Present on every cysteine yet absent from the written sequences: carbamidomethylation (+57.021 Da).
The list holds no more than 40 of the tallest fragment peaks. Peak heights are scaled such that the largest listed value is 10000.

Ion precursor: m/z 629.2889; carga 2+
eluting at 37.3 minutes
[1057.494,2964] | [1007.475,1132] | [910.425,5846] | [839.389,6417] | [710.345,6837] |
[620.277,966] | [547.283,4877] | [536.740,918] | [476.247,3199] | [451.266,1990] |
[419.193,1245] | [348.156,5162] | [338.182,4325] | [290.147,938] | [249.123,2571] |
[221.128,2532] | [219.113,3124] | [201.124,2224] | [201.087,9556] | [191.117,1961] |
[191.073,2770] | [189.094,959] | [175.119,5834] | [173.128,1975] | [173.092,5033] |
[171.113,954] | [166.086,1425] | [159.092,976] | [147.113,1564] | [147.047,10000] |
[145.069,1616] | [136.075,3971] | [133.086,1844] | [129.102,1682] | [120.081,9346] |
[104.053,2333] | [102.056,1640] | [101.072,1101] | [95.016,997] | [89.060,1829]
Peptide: AEFAEYASVDR
ID confidence: 0.99
PTMs: none
Molecular formula: C55H80N14O20
Share of listed intensity explained: 62%
Cleavages seen: 8 of 10
Protein: Phosphoprotein associated with glycosphingolipid-enriched microdomains 1 (PAG1, Q9NWQ8)
Protein positions: 222-232
Observed mass: 1256.563 Da
Annotated peaks: 201.087 b2+; 120.081 F immonium; 710.345 y6+; 839.389 y7+; 910.425 y8+; 175.119 y1+; 348.156 b3+; 173.092 a2+; 547.283 y5+; 136.075 Y immonium; 476.247 y4+; 219.113 int FA; 1057.494 y9+; 191.117 int FA-CO; 102.056 E immonium; 419.193 b4+; 290.147 y2+

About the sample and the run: The origin of the sample is Homo sapiens. Sample conditions: strain: HEK293T; material: TRIM72-bound microvesicle fraction (size exclusion chromatography); genotype: overexpression of 2xStrep-tagged human TRIM72; time: 48 h after transfection; extract: streptactin affinity purification and size exclusion fraction, FASP digest. Digestion was done with trypsin. Setup: Q Exactive, HCD.